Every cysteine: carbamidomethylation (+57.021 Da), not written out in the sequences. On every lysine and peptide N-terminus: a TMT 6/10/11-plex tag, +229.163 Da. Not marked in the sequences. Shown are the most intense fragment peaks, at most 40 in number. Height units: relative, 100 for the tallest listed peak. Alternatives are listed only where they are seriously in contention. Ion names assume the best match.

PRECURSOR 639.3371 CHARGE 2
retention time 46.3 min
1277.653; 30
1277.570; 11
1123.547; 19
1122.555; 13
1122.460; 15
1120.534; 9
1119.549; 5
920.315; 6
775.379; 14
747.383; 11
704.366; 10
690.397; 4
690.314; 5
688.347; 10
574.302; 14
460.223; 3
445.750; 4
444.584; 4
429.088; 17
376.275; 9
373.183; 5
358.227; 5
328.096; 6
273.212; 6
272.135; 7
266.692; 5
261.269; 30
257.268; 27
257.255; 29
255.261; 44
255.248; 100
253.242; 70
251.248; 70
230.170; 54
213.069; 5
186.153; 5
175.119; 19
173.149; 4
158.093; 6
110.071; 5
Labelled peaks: y1 175.119, y6 704.366, b2 358.227, b4 574.302, b5 688.347, b6 775.379, y1-NH3 158.093, y2-NH3 272.135, y3-NH3 373.183, a1 273.212, a6 747.383, intact tag 230.170
Matches: {"AGTDNSITNR": "fairly high"}
Modified residues: only the fixed ones
Molecular formula: C48[13C]4H89N16[15N]O20
Calculated monoisotopic mass: 1276.6574 Da
Bonds covered: 5 of 9
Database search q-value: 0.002
Source protein: Transmembrane protein 38B (A0A3Q2ECP9)
Position in protein: 265-274

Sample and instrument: The specimen is from Cyprinodon variegatus. Experimental condition: run type: fraction series; material: liver; sex: male; TMT mix: 5 ethinyl estradiol 100 ng/L pools and 5 solvent control (DMSO) pools; time: 7 days exposure. Proteolysis was carried out with trypsin. Recorded on LTQ Orbitrap Elite.